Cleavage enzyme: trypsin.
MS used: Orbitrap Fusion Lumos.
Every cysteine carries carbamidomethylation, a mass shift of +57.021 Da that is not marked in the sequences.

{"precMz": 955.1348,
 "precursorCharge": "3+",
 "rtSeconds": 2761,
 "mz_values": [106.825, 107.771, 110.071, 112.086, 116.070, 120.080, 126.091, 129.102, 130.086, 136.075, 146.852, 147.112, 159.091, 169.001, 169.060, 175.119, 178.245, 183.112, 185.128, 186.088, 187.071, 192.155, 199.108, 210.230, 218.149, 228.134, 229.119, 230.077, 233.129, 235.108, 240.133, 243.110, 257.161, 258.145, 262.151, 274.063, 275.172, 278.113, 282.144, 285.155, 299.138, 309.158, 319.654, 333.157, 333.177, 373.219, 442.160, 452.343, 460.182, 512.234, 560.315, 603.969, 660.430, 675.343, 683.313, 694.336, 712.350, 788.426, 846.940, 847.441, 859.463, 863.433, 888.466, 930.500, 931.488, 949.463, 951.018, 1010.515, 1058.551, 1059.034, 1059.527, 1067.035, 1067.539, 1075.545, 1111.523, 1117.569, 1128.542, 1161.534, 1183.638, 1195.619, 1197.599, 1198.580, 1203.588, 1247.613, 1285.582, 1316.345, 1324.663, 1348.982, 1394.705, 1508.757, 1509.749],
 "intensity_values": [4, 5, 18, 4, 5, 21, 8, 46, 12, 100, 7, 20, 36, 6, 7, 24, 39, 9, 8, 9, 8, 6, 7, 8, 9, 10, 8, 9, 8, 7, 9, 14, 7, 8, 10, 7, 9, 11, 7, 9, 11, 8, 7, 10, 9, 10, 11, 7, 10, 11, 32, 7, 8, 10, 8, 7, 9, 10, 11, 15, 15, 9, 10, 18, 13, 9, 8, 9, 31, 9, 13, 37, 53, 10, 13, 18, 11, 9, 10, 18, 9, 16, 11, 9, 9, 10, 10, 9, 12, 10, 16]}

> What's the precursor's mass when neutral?
The calculation (m/z − 1.00728) × 3 returns 2862.383 Da.

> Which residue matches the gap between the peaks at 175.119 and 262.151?
The spacing of 87.032 matches serine (S), whose residue mass is 87.032.

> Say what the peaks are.
- 110.071: imm(H)
- 112.086: imm(R-17)
- 159.091: imm(W)
- 175.119: y1
- 262.151: y2
- 512.234: internal PDLDA
- 560.315: y5
- 675.343: y6
- 788.426: y7
- 846.940: y16^2
- 847.441: y16^2 13C
- 859.463: y8
- 930.500: y9
- 949.463: parent-17^3
- 1058.551: y10
- 1067.035: y20^2
- 1067.539: y20^2 13C
- 1117.569: y21^2
- 1195.619: y11
- 1394.705: y13
- 1508.757: y14
- 1509.749: y14 13C

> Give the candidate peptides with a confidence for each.
TGWERTPDLDAINAQHQAALDALNSR, probable

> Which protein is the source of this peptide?
Cell envelope biogenesis protein OmpA (CTM46_03910, A0A2D3LJ78), residues 219 to 244.